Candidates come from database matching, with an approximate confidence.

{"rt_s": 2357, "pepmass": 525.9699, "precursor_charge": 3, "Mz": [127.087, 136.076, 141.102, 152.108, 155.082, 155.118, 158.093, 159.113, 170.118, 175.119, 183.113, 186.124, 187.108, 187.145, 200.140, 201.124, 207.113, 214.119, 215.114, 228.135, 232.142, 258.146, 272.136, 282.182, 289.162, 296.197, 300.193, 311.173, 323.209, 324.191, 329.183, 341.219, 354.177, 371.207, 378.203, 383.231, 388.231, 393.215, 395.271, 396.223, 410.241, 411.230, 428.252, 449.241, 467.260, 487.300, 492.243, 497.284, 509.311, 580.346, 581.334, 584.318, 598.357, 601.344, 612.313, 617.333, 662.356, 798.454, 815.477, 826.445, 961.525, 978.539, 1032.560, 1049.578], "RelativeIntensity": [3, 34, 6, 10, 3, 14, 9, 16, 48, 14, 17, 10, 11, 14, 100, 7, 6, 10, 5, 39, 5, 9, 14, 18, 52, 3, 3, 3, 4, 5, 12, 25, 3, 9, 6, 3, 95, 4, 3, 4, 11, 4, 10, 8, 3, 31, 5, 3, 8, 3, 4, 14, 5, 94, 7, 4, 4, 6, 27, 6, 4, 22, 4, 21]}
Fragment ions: 136.076 immonium Y, 158.093 y1-NH3, 159.113 SV-CO internal, 175.119 y1, 183.113 LS-H2O internal, 186.124 NV-CO internal, 187.108 SV internal, 200.140 a2, 201.124 LS internal, 214.119 NV internal, 215.114 y2-NH3, 228.135 b2, 232.142 y2, 258.146 SVA internal, 272.136 y3-NH3, 282.182 LSV-H2O internal, 289.162 y3, 300.193 LSV internal, 323.209 b3-H2O, 324.191 b3-NH3, 329.183 K[hydroxyisobutyryl]N internal, 341.219 b3, 371.207 y4-NH3, 378.203 YK[hydroxyisobutyryl] internal, 388.231 y4, 410.241 b4-H2O, 428.252 b4, 449.241 AYK[hydroxyisobutyryl] internal, 487.300 y5, 492.243 YK[hydroxyisobutyryl]N internal, 509.311 b5-H2O, 580.346 b6-H2O, 581.334 b6-NH3, 584.318 y6-NH3, 598.357 b6, 601.344 y6, 798.454 y7-NH3, 815.477 y7, 978.539 y8, 1032.560 y9-NH3, 1049.578 y9
Candidate sequences:
1. NLLSVAYK[hydroxyisobutyryl]NVVGGR - 90%
PTMs: hydroxyisobutyrylation on K8
Elemental formula: C70H118N20O21
Intensity explained: 83%
Backbone bonds with an ion: 12 of 13
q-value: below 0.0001
Protein: 14-3-3 protein theta (Ywhaq, P68254)
Precursor neutral mass: 1574.888 Da

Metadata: Material from Mus musculus was analysed. Digestion was done with trypsin. How were the spectra acquired? On Q Exactive Plus, using HCD.